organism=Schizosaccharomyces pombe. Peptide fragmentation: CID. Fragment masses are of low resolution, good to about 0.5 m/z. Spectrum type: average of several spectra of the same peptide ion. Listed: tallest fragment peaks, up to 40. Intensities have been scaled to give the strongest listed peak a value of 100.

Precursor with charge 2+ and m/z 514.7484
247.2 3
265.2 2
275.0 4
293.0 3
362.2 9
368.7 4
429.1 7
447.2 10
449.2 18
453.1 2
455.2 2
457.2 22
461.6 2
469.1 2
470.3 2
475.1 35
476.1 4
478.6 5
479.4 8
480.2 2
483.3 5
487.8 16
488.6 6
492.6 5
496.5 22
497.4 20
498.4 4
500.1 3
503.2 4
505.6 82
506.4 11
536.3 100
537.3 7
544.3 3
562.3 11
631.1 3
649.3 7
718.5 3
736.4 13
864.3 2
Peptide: EYSISSSQK
Match probability: 0.99
Elemental formula: C43H69N11O18 | Explained intensity: 54% | Bonds covered: 4 of 8 | Organism: Schizosaccharomyces pombe | Order taken from the database: E1-Y2, S3-I4, S7-K9
Explained peaks: 362.2 -> y3; 449.2 -> y4; 536.3 -> y5; 736.4 -> y7; 368.7 -> y7^2; 293.0 -> b2; 275.0 -> b2-H2O; 562.3 -> b5-H2O; 864.3 -> b8-H2O; 265.2 -> a2; 505.6 -> p-H2O^2; 537.3 -> y5 isotope